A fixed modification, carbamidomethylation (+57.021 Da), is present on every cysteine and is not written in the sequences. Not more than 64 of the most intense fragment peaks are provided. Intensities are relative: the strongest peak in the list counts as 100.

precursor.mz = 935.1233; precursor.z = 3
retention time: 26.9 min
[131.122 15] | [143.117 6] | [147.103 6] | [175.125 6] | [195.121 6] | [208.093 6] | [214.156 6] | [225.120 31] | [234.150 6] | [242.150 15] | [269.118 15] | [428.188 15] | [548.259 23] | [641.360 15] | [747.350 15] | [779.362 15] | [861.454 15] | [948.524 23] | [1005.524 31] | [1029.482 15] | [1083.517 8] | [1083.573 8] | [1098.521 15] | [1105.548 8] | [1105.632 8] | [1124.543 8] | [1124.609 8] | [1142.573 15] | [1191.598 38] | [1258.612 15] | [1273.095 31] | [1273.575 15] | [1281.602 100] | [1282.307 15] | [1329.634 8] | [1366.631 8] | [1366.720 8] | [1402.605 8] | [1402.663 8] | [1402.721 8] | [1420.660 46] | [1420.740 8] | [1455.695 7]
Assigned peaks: a2 214.156, b2-NH3 225.120, b2 242.150, y5 548.259, y8 861.454, y10 1005.524, y12 1191.598, y24-NH3++ 1273.095, y24++ 1281.602, y14-H2O 1402.663, y14 1420.660
Candidates:
1) LQPWNKGDMSLINDGEGSLSLGQESK (60%)
2) anything else (40%)
Measured neutral mass: 2802.348 Da

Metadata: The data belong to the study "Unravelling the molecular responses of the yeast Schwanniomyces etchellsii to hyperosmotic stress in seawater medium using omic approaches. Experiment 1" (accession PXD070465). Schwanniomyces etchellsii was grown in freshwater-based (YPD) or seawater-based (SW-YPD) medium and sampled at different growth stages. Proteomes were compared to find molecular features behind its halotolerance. Experimental condition: organism: Schwanniomyces etchellsii; strain: CECT 11406; material: yeast cells. The protein sample was treated with trypsin for digestion. The instrument was TripleTOF 6600+.